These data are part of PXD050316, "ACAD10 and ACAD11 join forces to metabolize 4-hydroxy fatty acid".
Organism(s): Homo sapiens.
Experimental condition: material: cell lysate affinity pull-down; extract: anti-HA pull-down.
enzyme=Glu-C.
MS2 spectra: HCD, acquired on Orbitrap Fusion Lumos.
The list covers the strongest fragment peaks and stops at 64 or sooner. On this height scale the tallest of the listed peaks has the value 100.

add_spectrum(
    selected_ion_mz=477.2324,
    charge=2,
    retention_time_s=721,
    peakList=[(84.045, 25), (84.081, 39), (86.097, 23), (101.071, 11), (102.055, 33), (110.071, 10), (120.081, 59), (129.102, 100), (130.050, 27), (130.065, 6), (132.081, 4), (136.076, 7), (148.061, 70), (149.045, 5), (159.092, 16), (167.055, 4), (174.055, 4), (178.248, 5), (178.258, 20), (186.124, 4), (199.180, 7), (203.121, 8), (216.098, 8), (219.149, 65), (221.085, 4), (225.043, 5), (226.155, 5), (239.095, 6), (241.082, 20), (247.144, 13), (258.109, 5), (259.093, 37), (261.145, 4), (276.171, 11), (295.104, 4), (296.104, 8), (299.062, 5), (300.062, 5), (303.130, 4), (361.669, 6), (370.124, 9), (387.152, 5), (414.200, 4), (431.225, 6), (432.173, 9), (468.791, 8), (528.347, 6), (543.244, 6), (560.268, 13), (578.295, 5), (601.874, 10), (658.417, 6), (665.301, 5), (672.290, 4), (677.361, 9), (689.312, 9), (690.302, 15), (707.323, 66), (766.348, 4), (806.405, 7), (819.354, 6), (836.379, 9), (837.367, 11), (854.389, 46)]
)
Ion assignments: 84.045 [immonium E-H2O]; 84.081 [immonium K-NH3]; 101.071 [immonium Q]; 102.055 [immonium E]; 120.081 [immonium F]; 130.050 [y1-H2O]; 148.061 [y1]; 216.098 [int SQ]; 219.149 [a2]; 247.144 [b2]; 258.109 [int QE]; 259.093 [y2-H2O]; 276.171 [int FK]; 303.130 [int SSQ]; 387.152 [y3-H2O]; 431.225 [int KSSQ]; 432.173 [int SSQE]; 677.361 [b6]; 689.312 [y6-H2O]; 690.302 [y6-NH3]; 707.323 [y6]; 806.405 [b7]; 836.379 [y7-H2O]; 837.367 [y7-NH3]; 854.389 [y7]
Candidate peptides:
* VFKSSQEE (99%)
Chemical formula: C41H64N10O16
Theoretical neutral mass: 952.4502 Da
Matched intensity: 61%
Backbone bonds with an ion: 4 of 7
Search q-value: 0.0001
Protein match: Heterogeneous nuclear ribonucleoprotein F (HNRNPF, P52597)
Residues: 183-190
Observed mass: 952.450 Da
Order taken from the database: K3-Q6